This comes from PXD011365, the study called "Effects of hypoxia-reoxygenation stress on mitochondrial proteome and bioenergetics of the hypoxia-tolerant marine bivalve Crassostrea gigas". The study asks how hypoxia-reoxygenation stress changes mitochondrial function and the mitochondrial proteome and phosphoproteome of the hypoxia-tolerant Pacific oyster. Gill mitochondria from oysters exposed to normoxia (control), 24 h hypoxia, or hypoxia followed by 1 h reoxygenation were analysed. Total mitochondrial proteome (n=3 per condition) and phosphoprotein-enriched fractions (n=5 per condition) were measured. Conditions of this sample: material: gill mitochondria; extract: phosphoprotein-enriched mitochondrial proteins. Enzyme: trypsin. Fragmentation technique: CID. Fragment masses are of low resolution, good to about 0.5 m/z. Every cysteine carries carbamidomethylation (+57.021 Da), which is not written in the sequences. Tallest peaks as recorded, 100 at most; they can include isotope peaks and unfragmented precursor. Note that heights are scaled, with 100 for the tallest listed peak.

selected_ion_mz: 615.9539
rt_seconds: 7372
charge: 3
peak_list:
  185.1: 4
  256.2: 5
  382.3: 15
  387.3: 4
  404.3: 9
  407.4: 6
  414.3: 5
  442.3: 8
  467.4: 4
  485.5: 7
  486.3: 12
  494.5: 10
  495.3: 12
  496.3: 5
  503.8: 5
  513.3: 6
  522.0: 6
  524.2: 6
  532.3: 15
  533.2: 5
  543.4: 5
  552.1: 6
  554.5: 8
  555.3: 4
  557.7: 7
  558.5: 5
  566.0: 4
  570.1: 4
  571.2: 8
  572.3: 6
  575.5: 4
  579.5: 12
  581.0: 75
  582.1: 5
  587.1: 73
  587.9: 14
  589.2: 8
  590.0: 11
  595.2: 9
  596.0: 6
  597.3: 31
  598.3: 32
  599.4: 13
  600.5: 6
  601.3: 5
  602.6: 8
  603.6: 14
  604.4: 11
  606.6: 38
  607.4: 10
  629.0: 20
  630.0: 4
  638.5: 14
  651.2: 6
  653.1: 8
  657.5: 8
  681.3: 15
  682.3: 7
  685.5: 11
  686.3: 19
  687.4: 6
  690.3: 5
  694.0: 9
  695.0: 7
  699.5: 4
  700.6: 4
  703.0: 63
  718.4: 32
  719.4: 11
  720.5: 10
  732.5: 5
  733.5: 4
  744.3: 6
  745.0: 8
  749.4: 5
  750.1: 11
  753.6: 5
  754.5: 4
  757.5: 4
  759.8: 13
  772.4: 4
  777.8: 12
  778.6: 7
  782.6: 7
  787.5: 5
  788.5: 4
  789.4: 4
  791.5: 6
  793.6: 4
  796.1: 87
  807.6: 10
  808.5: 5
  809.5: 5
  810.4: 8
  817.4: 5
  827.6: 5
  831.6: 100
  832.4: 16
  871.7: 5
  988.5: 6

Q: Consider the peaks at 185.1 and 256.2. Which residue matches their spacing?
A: Between the peaks lies a gap of 71.1, matching alanine (A), for which the residue mass is 71.0.

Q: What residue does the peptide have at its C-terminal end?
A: Lysine (K)

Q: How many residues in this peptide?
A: 15 residues long.

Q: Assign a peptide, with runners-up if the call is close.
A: SPAWEDGRDFYDFIK
Confidence in the match: 0.99

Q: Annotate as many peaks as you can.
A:
407.4,y3
685.5,y5
581.0,y9^2
638.5,y10^2
703.0,y11^2
796.1,y12^2
831.6,y13^2
587.1,y14^3
185.1,b2
256.2,b3
442.3,b4
571.2,b5
686.3,b6
694.0,y11-H2O^2
687.4,b6 isotope

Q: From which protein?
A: Glutamate receptor, ionotropic kainate 2 (CGI_10006845, K1PEX2), residues 361 to 375; number of other genes with the same peptide: 4.

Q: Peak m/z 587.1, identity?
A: Ion: y14^3. m/z: 587.1. Corresponds to the last 14 residues (PAWEDGRDFYDFIK), charge 3+.